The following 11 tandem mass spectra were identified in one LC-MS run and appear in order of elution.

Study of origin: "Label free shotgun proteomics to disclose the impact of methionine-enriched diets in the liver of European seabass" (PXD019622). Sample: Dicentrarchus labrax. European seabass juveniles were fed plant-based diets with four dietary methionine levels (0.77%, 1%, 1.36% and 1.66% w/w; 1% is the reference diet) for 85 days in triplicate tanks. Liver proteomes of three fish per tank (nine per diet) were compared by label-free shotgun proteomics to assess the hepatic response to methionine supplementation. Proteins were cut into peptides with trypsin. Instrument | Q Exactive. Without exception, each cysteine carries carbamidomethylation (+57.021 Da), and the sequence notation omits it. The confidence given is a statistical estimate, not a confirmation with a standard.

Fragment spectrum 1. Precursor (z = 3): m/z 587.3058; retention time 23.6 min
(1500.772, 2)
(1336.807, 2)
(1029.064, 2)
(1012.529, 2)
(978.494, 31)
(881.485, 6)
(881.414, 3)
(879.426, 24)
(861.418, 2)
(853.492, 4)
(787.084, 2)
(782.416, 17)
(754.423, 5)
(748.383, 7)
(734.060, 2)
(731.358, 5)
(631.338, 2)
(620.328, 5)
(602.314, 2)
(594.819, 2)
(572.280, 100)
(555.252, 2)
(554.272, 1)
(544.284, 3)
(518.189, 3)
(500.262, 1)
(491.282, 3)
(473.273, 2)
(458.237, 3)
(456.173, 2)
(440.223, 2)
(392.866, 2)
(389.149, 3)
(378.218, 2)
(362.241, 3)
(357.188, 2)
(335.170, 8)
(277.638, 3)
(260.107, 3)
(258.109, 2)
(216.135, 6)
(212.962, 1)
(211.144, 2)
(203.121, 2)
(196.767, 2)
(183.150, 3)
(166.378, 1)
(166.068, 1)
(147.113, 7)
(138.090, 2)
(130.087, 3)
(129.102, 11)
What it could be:
#1 REATNPLVMQEESKK	99%
Modifications: none
Fragment assignments:
147.113	y1
362.241	y3
491.282	y4
620.328	y5
748.383	y6
879.426	y7
978.494	y8
594.819	y10++
357.188	b3
458.237	b4
572.280	b5
335.170	b6++
782.416	b7
881.485	b8
1012.529	b9
129.102	y1-H2O
130.087	y1-NH3
473.273	y4-H2O
602.314	y5-H2O
731.358	y6-NH3
861.418	y7-H2O
554.272	b5-H2O
555.252	b5-NH3
277.638	b5-H2O++
544.284	a5
754.423	a7
853.492	a8
183.150	int. PL-CO
211.144	int. PL
216.135	int. SK
258.109	int. QE
260.107	int. MQ
389.149	int. MQE
518.189	int. MQEE

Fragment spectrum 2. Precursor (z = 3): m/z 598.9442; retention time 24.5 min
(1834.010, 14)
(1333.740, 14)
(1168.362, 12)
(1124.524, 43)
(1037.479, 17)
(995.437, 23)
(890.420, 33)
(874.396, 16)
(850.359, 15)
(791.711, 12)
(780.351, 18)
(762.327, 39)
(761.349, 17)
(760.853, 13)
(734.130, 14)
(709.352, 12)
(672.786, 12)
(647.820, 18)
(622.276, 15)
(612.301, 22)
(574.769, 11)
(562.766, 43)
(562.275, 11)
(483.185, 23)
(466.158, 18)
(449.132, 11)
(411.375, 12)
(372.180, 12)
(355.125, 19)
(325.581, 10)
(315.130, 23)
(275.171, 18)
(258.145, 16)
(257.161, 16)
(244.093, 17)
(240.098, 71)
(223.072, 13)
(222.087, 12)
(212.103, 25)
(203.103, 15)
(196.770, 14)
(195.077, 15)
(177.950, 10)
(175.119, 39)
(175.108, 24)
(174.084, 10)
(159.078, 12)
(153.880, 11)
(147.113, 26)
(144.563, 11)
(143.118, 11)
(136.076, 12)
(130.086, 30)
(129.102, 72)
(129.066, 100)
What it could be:
#1 EQQDAVSFKDENEQK	99%
Modifications: none
Fragment assignments:
147.113	y1
275.171	y2
762.327	y6
890.420	y7
1037.479	y8
1124.524	y9
562.766	y9++
612.301	y10++
647.820	y11++
574.769	b10++
129.102	y1-H2O
130.086	y1-NH3
257.161	y2-H2O
258.145	y2-NH3
760.853	y13-NH3++
240.098	b2-H2O
483.185	b4-H2O
315.130	int. QDA
761.349	y13-NH3++ M+1

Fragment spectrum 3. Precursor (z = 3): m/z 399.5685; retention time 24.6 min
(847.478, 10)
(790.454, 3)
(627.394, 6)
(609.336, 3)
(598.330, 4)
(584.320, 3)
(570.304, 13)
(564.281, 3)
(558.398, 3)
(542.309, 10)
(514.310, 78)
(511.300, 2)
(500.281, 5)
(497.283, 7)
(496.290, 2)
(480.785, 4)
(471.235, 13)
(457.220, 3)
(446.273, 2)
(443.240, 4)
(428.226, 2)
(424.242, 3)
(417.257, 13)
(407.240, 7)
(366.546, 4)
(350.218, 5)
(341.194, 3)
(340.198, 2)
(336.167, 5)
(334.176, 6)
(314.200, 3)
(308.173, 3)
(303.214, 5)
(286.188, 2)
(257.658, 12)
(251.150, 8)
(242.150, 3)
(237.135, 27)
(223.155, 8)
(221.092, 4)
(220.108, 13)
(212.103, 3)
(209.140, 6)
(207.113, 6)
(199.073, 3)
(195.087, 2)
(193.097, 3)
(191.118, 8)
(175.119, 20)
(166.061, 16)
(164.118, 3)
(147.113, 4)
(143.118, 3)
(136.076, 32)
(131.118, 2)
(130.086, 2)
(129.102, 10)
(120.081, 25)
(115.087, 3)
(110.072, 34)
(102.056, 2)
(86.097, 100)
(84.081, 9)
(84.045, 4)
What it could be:
#1 VHIGYLPNKR	99%
Modifications: none | Organism: Dicentrarchus labrax
Fragment assignments:
175.119	y1
303.214	y2
417.257	y3
514.310	y4
257.658	y4++
627.394	y5
314.200	y5++
790.454	y6
847.478	y7
424.242	y7++
480.785	y8++
366.546	y9+++
237.135	b2
350.218	b3
407.240	b4
570.304	b5
286.188	y2-NH3
497.283	y4-NH3
209.140	a2
542.309	a5
193.097	int. GY-CO
212.103	int. PN
221.092	int. GY
223.155	int. HI-CO
251.150	int. HI
308.173	int. HIG
334.176	int. IGY
340.198	int. PNK
471.235	int. HIGY
84.081	imm. K-NH3
86.097	imm. L/I
110.072	imm. H
136.076	imm. Y

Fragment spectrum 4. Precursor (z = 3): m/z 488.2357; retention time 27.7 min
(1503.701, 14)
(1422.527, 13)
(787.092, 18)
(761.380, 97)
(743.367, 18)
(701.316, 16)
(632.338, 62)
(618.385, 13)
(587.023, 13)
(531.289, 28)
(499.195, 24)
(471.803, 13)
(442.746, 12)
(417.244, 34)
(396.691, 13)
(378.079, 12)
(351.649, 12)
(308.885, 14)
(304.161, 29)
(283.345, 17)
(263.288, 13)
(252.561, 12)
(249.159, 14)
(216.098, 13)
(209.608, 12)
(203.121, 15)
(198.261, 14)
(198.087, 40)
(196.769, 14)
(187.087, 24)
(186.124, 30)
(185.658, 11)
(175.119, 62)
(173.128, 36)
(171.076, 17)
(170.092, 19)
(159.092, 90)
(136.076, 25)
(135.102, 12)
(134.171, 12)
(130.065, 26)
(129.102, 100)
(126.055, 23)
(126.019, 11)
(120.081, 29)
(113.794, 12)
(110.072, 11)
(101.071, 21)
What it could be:
#1 QSWDGKETNIER	99%
Modifications: none | Organism: Dicentrarchus labrax
Fragment assignments:
175.119	y1
304.161	y2
417.244	y3
531.289	y4
632.338	y5
761.380	y6
216.098	b2
743.367	y6-H2O
198.087	b2-H2O
499.195	b4-H2O
101.071	a1
186.124	int. GK
159.092	imm. W

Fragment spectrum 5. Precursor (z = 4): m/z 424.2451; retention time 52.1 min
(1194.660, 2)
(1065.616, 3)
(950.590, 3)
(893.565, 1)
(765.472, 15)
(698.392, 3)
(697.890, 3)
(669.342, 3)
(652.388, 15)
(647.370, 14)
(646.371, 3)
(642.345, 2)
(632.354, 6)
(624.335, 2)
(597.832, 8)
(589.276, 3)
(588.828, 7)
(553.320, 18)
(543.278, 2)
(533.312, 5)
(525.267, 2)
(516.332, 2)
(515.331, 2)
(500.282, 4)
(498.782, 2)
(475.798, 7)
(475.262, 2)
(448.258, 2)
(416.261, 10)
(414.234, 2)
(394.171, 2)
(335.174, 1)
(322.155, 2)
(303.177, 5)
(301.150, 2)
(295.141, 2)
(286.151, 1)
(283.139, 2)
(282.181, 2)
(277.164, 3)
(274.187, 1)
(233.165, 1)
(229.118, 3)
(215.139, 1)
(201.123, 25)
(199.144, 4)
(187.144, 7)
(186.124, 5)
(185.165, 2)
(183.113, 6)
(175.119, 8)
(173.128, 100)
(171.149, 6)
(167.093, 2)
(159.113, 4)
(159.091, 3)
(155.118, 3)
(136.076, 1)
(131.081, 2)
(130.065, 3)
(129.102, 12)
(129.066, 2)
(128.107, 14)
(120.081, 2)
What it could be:
#1 SIVTVEDGKLVHIQR	99%
Modifications: none | Organism: Dicentrarchus labrax
Fragment assignments:
175.119	y1
303.177	y2
416.261	y3
553.320	y4
277.164	y4++
652.388	y5
765.472	y6
893.565	y7
950.590	y8
475.798	y8++
1065.616	y9
533.312	y9++
1194.660	y10
597.832	y10++
647.370	y11++
697.890	y12++
201.123	b2
286.151	y2-NH3
588.828	y10-H2O++
183.113	b2-H2O
282.181	b3-H2O
173.128	a2
186.124	int. GK
229.118	int. VE
301.150	int. DGK
414.234	int. DGKL
698.392	y12++ M+1

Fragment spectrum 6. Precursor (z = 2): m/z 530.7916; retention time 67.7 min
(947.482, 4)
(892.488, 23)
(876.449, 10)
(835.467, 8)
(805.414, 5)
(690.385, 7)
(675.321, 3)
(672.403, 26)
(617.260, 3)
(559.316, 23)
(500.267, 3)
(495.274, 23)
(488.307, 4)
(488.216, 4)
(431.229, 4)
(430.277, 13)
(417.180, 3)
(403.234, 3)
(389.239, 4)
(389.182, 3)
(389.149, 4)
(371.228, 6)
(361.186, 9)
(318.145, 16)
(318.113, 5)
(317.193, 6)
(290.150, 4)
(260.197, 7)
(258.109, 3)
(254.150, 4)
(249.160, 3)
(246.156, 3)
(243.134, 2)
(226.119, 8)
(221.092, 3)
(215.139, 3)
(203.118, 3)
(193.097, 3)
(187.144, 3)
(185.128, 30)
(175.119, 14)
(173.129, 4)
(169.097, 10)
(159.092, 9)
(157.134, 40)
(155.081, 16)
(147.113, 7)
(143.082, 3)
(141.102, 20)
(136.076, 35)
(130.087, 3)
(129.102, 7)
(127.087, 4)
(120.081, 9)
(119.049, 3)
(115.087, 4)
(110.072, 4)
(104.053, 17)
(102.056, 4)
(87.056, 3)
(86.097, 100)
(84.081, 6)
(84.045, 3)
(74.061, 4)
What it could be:
#1 APGYLELAAR	99%
Modifications: none
Fragment assignments:
175.119	y1
246.156	y2
317.193	y3
430.277	y4
559.316	y5
672.403	y6
835.467	y7
892.488	y8
495.274	y9++
169.097	b2
226.119	b3
389.182	b4
141.102	a2
361.186	a4
115.087	int. AA-CO
127.087	int. PG-CO
143.082	int. AA
155.081	int. PG
157.134	int. LA-CO
185.128	int. LA
193.097	int. GY-CO
215.139	int. LE-CO
221.092	int. GY
243.134	int. LE
318.145	int. PGY
431.229	int. PGYL
84.045	imm. E-H2O
86.097	imm. L/I
102.056	imm. E
136.076	imm. Y

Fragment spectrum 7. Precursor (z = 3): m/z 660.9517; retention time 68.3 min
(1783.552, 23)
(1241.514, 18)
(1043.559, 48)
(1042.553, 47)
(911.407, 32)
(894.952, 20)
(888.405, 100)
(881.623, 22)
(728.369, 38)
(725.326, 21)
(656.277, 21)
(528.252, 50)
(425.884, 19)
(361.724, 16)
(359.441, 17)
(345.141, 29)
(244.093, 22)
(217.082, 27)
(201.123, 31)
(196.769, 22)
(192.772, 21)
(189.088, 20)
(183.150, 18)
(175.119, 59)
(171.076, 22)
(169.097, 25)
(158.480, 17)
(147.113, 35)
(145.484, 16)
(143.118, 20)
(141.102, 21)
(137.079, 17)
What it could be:
#1 TDQMCICAICTVSEHR	90%
Modifications: only the fixed ones | Organism: Dicentrarchus labrax
Fragment assignments:
175.119	y1
528.252	y4
728.369	y6
888.405	y7
217.082	b2
345.141	b3
189.088	a2

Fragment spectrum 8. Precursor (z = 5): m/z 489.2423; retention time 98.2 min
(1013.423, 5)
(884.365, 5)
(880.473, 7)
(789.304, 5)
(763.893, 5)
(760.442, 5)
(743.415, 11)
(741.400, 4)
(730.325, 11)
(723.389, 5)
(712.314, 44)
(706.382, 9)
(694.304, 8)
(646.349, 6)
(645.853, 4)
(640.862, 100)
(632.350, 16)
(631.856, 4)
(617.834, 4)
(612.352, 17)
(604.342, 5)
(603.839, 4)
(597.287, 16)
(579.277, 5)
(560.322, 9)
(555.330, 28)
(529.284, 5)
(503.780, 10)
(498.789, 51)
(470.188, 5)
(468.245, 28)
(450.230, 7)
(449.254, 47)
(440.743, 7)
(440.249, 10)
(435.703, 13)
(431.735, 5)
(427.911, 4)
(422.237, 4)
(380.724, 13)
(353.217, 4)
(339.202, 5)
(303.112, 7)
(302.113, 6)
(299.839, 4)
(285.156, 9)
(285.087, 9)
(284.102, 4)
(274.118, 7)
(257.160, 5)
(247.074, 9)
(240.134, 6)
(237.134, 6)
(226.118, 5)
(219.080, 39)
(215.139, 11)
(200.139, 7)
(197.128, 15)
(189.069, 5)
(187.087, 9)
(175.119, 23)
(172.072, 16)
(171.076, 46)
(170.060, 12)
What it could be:
#1 ELKDEDWDMGNIVHTLTNRR	99%
Modifications: none | Organism: Dicentrarchus labrax
Fragment assignments:
175.119	y1
760.442	y6
380.724	y6++
449.254	y7++
299.839	y7+++
498.789	y8++
555.330	y9++
612.352	y10++
640.862	y11++
706.382	y12++
763.893	y13++
730.325	b6
529.284	y4-NH3
743.415	y6-NH3
880.473	y7-NH3
440.249	y7-H2O++
440.743	y7-NH3++
603.839	y10-NH3++
631.856	y11-H2O++
632.350	y11-NH3++
353.217	b3-H2O
468.245	b4-H2O
597.287	b5-H2O
712.314	b6-H2O
1013.423	b8-H2O
215.139	a2
172.072	int. GN
189.069	int. MG
219.080	int. DM-CO
237.134	int. VH
247.074	int. DM
274.118	int. DW-CO
285.156	int. GNI
302.113	int. DW
303.112	int. MGN
604.342	y10-NH3++ M+1

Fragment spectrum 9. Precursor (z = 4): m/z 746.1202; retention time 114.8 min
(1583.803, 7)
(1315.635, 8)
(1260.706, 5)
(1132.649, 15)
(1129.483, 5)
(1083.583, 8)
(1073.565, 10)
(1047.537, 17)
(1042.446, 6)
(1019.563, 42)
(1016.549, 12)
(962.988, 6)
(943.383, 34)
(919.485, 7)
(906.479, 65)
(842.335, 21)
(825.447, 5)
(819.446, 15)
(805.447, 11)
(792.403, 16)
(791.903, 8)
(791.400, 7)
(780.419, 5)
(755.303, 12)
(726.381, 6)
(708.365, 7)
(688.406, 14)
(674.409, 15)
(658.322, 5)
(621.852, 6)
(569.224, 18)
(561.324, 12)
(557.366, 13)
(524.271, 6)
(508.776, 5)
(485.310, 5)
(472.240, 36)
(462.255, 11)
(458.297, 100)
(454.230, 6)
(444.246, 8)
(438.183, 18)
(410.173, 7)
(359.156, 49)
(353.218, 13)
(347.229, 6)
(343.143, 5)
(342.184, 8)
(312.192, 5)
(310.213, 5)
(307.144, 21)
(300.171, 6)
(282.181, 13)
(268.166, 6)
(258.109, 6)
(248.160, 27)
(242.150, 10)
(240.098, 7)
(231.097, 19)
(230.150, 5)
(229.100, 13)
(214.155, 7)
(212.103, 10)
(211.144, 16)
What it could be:
#1 IAPAIATGNTVVAKPSEMTSVTSWMMCK	90%
Modifications: only the fixed ones | Organism: Dicentrarchus labrax
Fragment assignments:
307.144	y2
438.183	y3
569.224	y4
755.303	y5
842.335	y6
943.383	y7
1042.446	y8
1129.483	y9
282.181	b3
353.218	b4

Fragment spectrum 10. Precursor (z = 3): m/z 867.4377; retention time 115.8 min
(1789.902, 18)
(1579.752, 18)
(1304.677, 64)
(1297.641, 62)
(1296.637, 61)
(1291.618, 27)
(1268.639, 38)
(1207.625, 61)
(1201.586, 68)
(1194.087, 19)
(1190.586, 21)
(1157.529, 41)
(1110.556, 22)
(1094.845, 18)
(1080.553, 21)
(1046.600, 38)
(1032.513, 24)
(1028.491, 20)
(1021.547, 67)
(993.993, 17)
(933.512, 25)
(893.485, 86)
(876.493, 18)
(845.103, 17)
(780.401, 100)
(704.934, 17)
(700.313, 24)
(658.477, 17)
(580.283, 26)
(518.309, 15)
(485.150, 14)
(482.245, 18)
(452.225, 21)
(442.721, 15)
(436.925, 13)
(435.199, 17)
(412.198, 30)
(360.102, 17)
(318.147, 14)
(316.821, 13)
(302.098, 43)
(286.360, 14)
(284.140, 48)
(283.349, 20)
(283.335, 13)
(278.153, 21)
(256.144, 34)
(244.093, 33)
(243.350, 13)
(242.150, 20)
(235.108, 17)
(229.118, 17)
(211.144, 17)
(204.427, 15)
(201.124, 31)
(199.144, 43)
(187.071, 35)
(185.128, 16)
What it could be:
#1 VVGGEDVRPNSWPWQISLQYNR	90%
Modifications: none | Organism: Dicentrarchus labrax
Fragment assignments:
452.225	y3
580.283	y4
780.401	y6
893.485	y7
1021.547	y8
1207.625	y9
1304.677	y10
1201.586	y20++
199.144	b2
1110.556	b11
1296.637	b12
435.199	y3-NH3
1190.586	y9-NH3
1268.639	a12
244.093	int. GGE
302.098	int. GED
412.198	int. PWQ
1297.641	b12 M+1

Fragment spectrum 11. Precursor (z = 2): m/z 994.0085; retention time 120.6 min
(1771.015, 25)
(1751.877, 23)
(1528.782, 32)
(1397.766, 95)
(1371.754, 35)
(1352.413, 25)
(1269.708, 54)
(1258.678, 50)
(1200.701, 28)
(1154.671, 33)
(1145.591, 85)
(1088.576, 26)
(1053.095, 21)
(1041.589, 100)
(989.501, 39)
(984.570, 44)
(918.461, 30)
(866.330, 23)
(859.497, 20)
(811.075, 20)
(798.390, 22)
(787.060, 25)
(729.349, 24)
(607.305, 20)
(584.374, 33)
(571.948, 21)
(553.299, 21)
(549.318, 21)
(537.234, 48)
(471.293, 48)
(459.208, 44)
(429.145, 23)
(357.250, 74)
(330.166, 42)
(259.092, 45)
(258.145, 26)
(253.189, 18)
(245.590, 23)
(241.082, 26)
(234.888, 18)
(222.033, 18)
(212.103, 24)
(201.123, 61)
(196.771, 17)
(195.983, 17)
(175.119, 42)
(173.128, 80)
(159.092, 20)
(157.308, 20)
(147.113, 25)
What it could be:
#1 TVEEMGADLGGTEILNPLK	99%
Modifications: none
Fragment assignments:
147.113	y1
357.250	y3
471.293	y4
584.374	y5
984.570	y9
1041.589	y10
1154.671	y11
1269.708	y12
1397.766	y14
201.123	b2
330.166	b3
459.208	b4
173.128	a2
212.103	int. NP
241.082	int. EE-H2O
259.092	int. EE